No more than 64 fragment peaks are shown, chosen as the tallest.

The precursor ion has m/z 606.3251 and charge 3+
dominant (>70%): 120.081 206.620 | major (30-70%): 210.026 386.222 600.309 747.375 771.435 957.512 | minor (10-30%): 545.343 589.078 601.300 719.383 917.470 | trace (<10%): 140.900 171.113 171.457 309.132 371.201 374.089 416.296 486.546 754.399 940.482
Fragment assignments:
ion	m/z
b2-NH3(2+)	120.081
internal-IG	171.113
b3	371.201
y6(2+)	386.222
y3	416.296
y4	545.343
b6	600.309
a7	719.383
b7	747.375
y6-NH3	754.399
y6	771.435
b9	917.470
y8-NH3	940.482
y8	957.512
What it could be: {"RVDGTAFIGEPEEKLR": 0.99}
Formula: C79H129N23O26 | Precursor mass error: +3.1 ppm | Intensity explained: 70% | Bond coverage: 8 of 15 | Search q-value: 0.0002 | Precursor neutral mass: 1815.953 Da

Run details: Material from Pyrococcus furiosus was analysed. Structure-function study of archaeal RNA polymerase and Spt4/5 in Pyrococcus furiosus. Affinity purification-mass spectrometry compared His-tagged RNA polymerase (rpoD-tagged strain) pulldowns with a His-tag-only control strain to identify interacting proteins, four replicates each. Recorded for this sample: material: His-tag affinity eluate from cell lysate; genotype: His-tagged rpoD (RNA polymerase subunit D); treatment: pulldown bait: His-tagged RNA polymerase; time: 12 hours growth; medium: half-strength SME with yeast extract, peptone, pyruvate; setting: 95 °C, anaerobic. Cleavage enzyme: trypsin. What were the spectra measured on? Q Exactive HF.